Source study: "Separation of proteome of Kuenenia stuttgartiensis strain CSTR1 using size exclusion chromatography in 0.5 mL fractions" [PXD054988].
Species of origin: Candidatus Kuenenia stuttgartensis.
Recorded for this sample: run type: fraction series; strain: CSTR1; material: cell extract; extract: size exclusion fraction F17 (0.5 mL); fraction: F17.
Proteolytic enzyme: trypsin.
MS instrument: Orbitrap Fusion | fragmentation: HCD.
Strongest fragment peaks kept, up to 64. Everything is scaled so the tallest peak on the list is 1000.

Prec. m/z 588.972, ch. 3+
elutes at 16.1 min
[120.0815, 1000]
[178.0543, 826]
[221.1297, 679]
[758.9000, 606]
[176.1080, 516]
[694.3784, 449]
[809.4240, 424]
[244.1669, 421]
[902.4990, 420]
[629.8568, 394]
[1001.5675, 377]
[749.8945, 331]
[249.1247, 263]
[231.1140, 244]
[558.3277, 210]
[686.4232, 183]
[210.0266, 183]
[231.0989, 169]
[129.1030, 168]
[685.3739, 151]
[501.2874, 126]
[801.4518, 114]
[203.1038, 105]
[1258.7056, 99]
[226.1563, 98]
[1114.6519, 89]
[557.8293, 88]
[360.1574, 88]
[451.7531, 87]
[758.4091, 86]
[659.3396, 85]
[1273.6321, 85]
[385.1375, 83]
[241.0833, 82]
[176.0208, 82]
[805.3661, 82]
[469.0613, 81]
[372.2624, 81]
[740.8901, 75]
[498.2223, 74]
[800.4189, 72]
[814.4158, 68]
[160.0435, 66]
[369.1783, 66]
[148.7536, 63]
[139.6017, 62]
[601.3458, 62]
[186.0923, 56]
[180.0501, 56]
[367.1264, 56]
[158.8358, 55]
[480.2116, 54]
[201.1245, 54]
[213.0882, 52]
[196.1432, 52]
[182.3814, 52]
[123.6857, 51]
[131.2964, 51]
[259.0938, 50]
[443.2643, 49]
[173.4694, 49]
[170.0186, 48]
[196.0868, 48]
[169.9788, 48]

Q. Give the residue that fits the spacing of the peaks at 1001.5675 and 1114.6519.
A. Gap 113.0844: leucine or isoleucine (L/I), residue mass 113.0841.

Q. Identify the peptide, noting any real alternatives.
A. FTEEGSIVTDKGEKPK 0.99

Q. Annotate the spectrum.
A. {"imm. F": 120.0815, "y1-H2O": 129.1030, "SI internal": 201.1245, "TE-CO internal": 203.1038, "TE-H2O internal": 213.0882, "a2": 221.1297, "y2-H2O": 226.1563, "TE internal": 231.0989, "b2-H2O": 231.1140, "EE-H2O internal": 241.0833, "y2": 244.1669, "b2": 249.1247, "EE internal": 259.0938, "b3-H2O": 360.1574, "y3": 372.2624, "KGEK internal": 443.2643, "y8^2": 451.7531, "y9^2": 501.2874, "y10^2": 557.8293, "y5": 558.3277, "y11^2": 601.3458, "y12^2": 629.8568, "y13-H2O^2": 685.3739, "y6": 686.4232, "y13^2": 694.3784, "y14-H2O^2": 749.8945, "y14^2": 758.9000, "y15-H2O^2": 800.4189, "y7": 801.4518, "y15^2": 809.4240, "y8": 902.4990, "y9": 1001.5675, "y10": 1114.6519, "y12": 1258.7056}

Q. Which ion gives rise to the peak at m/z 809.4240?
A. Ion y15^2 is the peak at m/z 809.4240: the last 15 residues (TEEGSIVTDKGEKPK), charge 2+.

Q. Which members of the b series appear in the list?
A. b2.